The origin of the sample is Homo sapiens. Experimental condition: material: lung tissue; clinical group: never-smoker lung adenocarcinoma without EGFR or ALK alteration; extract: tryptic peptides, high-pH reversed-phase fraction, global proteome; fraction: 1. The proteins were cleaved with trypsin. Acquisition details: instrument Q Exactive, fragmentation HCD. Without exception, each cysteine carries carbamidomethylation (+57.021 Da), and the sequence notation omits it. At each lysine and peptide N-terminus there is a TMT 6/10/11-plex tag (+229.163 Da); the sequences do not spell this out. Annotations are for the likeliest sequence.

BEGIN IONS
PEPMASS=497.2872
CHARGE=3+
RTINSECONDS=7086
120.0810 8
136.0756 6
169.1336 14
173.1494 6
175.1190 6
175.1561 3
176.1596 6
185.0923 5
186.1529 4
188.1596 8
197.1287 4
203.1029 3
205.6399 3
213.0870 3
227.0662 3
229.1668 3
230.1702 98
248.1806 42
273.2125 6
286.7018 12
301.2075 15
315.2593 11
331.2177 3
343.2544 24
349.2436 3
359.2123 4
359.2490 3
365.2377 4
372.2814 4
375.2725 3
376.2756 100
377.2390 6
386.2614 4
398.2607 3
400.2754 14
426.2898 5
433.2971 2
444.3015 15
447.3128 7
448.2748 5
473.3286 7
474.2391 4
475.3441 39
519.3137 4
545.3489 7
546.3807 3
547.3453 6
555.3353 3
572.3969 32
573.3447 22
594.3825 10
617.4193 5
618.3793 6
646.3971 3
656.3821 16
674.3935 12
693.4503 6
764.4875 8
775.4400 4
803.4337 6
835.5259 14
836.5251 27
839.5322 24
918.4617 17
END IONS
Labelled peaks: y1 376.28; whole tag 230.17; y2 475.34; y3 572.40; b1 343.25; b3 573.34; b6 918.46; b4-18 656.38; b2 444.30; internal-PV-28 169.13; y3^2 286.70; b4 674.39; a1 315.26; a3 545.35; b5 803.43; b2-18 426.29; internal-DP-28 185.09; a5 775.44; internal-PV 197.13; a4 646.40; internal-DP 213.09; y1-17 359.25; b3-18 555.34
Putative peptide: ITETEDPVK, firm, 99%
Molecular formula: C60[13C]8H114N12[15N]2O22
Theoretical neutral mass: 1488.8441 Da
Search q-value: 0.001
Neutral mass: 1488.840 Da